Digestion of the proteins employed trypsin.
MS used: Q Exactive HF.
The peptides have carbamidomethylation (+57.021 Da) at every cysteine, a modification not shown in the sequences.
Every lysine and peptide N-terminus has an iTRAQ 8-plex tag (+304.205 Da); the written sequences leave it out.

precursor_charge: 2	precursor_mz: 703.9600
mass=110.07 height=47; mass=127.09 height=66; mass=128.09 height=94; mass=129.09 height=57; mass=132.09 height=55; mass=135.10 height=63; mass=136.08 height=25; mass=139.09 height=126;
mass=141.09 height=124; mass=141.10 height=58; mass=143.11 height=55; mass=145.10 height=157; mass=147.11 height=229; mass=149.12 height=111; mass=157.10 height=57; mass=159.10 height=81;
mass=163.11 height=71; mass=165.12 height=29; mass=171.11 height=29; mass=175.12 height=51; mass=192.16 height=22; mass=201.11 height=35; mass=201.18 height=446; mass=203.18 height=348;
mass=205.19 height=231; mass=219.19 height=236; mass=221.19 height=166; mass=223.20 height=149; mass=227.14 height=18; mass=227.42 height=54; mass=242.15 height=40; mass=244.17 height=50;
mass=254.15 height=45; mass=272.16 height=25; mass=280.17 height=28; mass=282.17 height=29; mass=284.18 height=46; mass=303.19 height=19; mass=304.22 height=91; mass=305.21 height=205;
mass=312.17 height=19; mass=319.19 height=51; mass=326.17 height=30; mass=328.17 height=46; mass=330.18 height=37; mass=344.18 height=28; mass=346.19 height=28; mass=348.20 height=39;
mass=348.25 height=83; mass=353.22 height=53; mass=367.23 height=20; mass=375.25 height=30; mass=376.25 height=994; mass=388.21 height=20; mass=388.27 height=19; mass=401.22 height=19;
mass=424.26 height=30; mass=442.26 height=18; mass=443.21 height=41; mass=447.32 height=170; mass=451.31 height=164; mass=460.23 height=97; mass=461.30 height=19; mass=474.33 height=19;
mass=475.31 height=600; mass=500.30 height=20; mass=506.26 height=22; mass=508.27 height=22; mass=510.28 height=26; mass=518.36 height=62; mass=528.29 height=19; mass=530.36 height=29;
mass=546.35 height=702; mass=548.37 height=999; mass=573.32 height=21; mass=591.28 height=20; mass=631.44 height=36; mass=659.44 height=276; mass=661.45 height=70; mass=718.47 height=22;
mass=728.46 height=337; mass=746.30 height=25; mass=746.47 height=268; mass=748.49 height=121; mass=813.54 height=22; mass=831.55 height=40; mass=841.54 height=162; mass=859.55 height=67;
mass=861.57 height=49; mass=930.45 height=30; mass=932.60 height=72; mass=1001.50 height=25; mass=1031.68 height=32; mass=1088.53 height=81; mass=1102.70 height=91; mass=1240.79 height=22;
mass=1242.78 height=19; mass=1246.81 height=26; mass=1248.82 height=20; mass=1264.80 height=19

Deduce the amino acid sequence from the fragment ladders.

With m/z 703.9600 and charge 2+, the precursor has a neutral mass of 1405.905 Da.

y series, C-terminal end first, starting from the mass of water plus a proton (19.018):
y1 451.31: +432.29 = K(+304.21)
y2 548.37: +97.06 = P
y3 661.45: +113.08 = L/I
y4 748.49: +87.04 = S
y5 861.57: +113.08 = L/I
y6 932.60: +71.03 = A
y7 1031.68: +99.08 = V
Final y -> MH+: 375.23 = A with the terminal +304.21

b series, read from the N-terminus, starting from a proton (1.007):
b1 376.25: +375.24 = A with the terminal +304.21
b2 475.31: +99.06 = V
b3 546.35: +71.04 = A
b4 659.44: +113.09 = L/I
b5 746.47: +87.03 = S
b6 859.55: +113.08 = L/I
MH+ minus water minus the last b ion: 529.35 = perhaps K(+304.21) + P (order unknown)

For the matched peptide, AVAISLPK, the calculated mass is 1405.912 Da. Caveat: nothing in these steps tells L from I.

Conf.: secure, 99%
Interpreted peaks:
y1: 451.31
y2: 548.37
y3: 661.45
y4: 748.49
y5: 861.57
y6: 932.60
y7: 1031.68
b1: 376.25
b2: 475.31
b3: 546.35
b4: 659.44
b5: 746.47
b6: 859.55
y2-H2O: 530.36
b5-H2O: 728.46
b6-H2O: 841.54
a1: 348.25
a2: 447.32
a3: 518.36
a4: 631.44
a6: 831.55
int VA: 171.11
whole tag: 305.21